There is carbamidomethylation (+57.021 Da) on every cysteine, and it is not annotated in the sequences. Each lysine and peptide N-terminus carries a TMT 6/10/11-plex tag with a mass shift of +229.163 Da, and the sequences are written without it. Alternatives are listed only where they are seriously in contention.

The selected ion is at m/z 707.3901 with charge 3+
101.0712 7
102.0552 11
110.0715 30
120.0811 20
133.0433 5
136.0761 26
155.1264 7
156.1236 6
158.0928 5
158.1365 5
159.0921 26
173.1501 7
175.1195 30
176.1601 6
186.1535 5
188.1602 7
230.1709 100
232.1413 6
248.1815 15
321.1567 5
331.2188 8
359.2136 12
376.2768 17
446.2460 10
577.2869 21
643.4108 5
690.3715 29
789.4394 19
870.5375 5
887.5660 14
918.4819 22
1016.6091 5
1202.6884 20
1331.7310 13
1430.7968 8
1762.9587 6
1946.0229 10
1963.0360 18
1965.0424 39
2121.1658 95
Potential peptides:
  ESMLVEWEQVKQR - 0.99
Formula: C88[13C]8H156N22[15N]2O27S; Intensity explained: 52%; Bonds covered: 9 of 12; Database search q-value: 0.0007; Protein: Nuclear pore complex protein Nup93 (NUP93, Q8N1F7); Position in protein: 131-143; Protein's organism: Homo sapiens; Order not fixed by the main ion series: Q9-Q12
Fragment annotation:
101.0712 7 Q immonium
102.0552 11 E immonium
110.0715 30 unknown
120.0811 20 unknown
133.0433 5 unknown
136.0761 26 unknown
155.1264 7 unknown
156.1236 6 unknown
158.0928 5 y1-NH3
158.1365 5 unknown
159.0921 26 W immonium
173.1501 7 unknown
175.1195 30 y1
176.1601 6 unknown
186.1535 5 unknown
188.1602 7 unknown
230.1709 100 whole tag
232.1413 6 unknown
248.1815 15 unknown
321.1567 5 unknown
331.2188 8 a1
359.2136 12 b1
376.2768 17 unknown
446.2460 10 b2
577.2869 21 b3
643.4108 5 y3-NH3
690.3715 29 b4
789.4394 19 b5
870.5375 5 y5-NH3
887.5660 14 y5
918.4819 22 b6
1016.6091 5 y6
1202.6884 20 y7
1331.7310 13 y8
1430.7968 8 y9
1762.9587 6 unknown
1946.0229 10 unknown
1963.0360 18 unknown
1965.0424 39 unknown
2121.1658 95 unknown

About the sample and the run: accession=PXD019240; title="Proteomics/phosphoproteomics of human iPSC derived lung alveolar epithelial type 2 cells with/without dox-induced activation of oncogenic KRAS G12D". Species sampled: Homo sapiens. Sample details: strain: iPSC line with NKX2-1 GFP and SFTPC tdTomato reporters; material: iPSC-derived alveolar epithelial type 2 cells; genotype: doxycycline-inducible KRAS G12D in AAVS1; extract: whole proteome; tmt mix: doxycycline vs vehicle. Protease used: trypsin. Recorded on Q Exactive HF-X. Note that fragments of known charge are reported as if singly charged.